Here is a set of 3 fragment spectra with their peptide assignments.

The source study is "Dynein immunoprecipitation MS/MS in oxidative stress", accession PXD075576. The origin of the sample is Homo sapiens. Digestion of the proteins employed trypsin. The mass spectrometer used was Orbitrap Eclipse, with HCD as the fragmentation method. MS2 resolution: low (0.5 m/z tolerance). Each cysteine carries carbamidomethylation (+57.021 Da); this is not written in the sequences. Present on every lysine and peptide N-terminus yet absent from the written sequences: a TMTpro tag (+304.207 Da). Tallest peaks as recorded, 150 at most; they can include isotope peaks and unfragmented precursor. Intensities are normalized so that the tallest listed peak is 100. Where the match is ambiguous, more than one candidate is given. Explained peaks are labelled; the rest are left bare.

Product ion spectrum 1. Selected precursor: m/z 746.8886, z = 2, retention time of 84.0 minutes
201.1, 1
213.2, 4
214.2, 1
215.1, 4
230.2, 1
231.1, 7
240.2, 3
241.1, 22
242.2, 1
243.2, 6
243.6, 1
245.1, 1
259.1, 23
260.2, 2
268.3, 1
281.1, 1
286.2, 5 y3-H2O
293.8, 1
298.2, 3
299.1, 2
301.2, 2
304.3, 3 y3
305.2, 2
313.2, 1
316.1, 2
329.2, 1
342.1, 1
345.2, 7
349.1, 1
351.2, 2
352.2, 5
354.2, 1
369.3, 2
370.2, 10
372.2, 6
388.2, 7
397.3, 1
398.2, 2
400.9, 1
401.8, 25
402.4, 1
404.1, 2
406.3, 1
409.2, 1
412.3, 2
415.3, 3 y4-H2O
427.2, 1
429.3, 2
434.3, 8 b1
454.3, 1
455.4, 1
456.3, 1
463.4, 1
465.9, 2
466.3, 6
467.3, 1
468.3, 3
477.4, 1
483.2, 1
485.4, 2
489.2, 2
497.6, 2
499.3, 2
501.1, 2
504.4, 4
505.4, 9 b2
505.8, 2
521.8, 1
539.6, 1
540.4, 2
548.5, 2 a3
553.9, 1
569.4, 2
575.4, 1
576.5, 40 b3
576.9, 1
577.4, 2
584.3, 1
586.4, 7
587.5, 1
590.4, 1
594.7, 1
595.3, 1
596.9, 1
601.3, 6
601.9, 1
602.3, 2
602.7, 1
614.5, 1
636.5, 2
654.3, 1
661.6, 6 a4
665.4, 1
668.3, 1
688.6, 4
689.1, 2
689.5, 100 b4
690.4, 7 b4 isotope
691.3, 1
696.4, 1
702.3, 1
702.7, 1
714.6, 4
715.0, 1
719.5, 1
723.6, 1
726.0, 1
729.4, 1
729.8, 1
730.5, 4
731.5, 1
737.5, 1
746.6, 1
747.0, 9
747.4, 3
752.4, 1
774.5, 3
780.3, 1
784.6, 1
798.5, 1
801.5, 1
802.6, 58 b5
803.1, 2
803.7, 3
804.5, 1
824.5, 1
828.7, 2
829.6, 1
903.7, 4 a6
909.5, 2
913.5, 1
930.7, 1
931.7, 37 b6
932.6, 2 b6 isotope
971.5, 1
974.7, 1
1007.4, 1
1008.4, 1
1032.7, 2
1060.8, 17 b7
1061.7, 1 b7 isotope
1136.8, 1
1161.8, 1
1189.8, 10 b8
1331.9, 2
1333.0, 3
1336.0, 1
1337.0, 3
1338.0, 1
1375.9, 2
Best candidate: EAALLEEEEGV
Confidence: 99%
Mass error: -0.2 ppm

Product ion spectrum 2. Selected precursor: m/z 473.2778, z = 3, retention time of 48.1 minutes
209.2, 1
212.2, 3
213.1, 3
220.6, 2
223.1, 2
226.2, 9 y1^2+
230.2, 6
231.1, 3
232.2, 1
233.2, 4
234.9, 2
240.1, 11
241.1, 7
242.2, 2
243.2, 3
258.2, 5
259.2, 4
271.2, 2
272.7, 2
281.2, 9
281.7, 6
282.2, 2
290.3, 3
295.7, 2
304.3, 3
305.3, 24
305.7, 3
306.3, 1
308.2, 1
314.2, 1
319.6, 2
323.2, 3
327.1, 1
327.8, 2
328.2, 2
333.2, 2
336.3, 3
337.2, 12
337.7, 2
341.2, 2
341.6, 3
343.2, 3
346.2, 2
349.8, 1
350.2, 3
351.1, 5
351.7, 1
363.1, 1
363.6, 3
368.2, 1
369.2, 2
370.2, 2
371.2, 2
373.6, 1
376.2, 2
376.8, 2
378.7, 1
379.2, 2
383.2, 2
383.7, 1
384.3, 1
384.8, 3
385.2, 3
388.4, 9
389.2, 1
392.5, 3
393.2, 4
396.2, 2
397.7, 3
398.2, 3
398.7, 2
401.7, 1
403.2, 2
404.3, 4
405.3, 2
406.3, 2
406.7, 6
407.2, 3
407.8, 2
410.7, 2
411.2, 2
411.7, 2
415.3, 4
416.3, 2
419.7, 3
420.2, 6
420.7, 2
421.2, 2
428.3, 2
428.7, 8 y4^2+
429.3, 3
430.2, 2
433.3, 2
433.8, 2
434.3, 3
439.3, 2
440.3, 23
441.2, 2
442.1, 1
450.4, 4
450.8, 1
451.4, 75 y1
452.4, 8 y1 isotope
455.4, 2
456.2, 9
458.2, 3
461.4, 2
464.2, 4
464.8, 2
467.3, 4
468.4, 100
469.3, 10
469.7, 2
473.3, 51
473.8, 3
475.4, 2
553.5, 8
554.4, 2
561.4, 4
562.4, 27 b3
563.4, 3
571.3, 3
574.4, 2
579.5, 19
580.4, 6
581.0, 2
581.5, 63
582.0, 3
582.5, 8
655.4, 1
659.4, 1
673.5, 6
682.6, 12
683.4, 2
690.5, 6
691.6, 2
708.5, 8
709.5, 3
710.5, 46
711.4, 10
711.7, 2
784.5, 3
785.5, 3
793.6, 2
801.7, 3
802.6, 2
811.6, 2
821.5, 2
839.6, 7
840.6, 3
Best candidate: TGVFEEK
Confidence: 85%
Not ruled out: something else (15%)
Mass error: +0.4 ppm

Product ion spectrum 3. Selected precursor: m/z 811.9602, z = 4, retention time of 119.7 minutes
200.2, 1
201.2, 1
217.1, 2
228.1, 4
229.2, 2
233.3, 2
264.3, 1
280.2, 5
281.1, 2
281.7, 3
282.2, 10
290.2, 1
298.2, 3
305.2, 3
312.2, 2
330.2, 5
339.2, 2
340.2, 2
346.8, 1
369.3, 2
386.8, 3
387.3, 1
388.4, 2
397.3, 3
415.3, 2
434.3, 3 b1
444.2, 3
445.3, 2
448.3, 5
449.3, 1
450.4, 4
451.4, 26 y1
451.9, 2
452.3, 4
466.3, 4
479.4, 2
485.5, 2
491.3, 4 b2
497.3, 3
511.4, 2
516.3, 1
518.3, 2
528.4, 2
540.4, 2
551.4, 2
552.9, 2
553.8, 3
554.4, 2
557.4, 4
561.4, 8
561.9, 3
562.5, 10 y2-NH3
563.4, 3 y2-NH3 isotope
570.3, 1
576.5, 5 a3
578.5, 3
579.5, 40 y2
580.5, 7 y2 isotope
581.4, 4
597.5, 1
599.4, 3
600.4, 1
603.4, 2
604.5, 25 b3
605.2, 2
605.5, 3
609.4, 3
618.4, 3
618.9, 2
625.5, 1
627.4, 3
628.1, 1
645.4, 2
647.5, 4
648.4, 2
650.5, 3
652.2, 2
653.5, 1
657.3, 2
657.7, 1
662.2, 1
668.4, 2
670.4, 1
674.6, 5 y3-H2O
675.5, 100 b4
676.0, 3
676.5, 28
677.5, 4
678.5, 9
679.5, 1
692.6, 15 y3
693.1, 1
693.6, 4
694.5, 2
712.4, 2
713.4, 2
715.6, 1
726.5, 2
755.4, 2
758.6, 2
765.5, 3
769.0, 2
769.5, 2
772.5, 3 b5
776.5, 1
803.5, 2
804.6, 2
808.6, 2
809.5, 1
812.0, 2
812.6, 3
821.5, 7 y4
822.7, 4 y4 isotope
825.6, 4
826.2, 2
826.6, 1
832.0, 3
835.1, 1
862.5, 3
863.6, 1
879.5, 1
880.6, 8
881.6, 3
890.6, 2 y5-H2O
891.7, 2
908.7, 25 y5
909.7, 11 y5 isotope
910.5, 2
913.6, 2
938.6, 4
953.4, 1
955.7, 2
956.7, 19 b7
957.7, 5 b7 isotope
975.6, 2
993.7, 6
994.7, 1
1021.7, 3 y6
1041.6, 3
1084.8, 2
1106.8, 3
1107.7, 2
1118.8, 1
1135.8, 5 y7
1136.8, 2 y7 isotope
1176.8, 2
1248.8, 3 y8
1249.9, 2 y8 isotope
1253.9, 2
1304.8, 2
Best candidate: EGLAPPSPSLVSDLLSELNISEIQK
Confidence: 99%
Mass error: +0.5 ppm